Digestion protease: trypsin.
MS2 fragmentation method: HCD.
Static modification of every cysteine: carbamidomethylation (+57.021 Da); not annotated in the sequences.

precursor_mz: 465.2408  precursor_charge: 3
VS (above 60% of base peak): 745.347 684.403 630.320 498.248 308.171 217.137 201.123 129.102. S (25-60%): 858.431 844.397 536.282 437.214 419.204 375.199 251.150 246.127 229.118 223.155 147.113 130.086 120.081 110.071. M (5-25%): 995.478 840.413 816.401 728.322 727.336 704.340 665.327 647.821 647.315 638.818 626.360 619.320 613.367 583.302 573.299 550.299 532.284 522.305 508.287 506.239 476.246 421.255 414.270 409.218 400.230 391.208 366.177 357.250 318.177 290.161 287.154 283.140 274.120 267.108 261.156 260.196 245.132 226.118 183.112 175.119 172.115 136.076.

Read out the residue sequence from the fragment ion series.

The uncharged mass of the precursor at m/z 465.2408 (3+) is 1392.701 Da.

The y-ion series, read from the C-terminus, with a start of 19.018 (water plus a proton):
y1 147.113: +128.095 = K
y2 261.156: +114.043 = N
y3 318.177: +57.021 = G
y4 375.199: +57.022 = G
y5 476.246: +101.047 = T
y6 573.299: +97.053 = P
y7 630.320: +57.021 = G
y8 745.347: +115.027 = possibly D
y9 858.431: +113.084 = L/I
Subtract the last y ion from the whole peptide (MH+): 535.28 = unidentified residues

In the b series, reading runs from the N-terminus and begins at a proton (1.007):
b2 229.118: +228.111 = a gap that may be D + L/I, or E + V, or M + P (this step gives no order)
b 536.282: +307.164 = unidentified residues

The steps fix <gap 228.111><gap 307.164>L<gap 115.027>GPTGGNK, where a mass stands for residues that they leave open. L = Leu or Ile.

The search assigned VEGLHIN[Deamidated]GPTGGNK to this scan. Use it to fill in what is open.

228.111 = VE (calculated 228.111)
307.164 = GLH (calculated 307.164)
115.027 = N[Deamidated] (calculated 115.027)
The whole peptide comes to 1392.700 Da, against 1392.701 measured.

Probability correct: 0.99
Matched peaks: immonium H (110.07), y1-H2O (129.10), y1-NH3 (130.09), y1 (147.11), a2 (201.12), int(LH-CO) (223.16), b2 (229.12), int(LH) (251.15), y2 (261.16), y6++ (287.15), int(GLH) (308.17), y3 (318.18), int(HIN[Deamidated]) (366.18), y4 (375.20), int(GLHI) (421.26), int(EGLH) (437.21), y5 (476.25), y10++ (498.25), a5 (508.29), b5 (536.28), y6 (573.30), y12++ (583.30), y7 (630.32), y13-H2O++ (638.82), y13++ (647.82), y8-H2O (727.34), y8-NH3 (728.32), y8 (745.35), y9-H2O (840.41), y9 (858.43)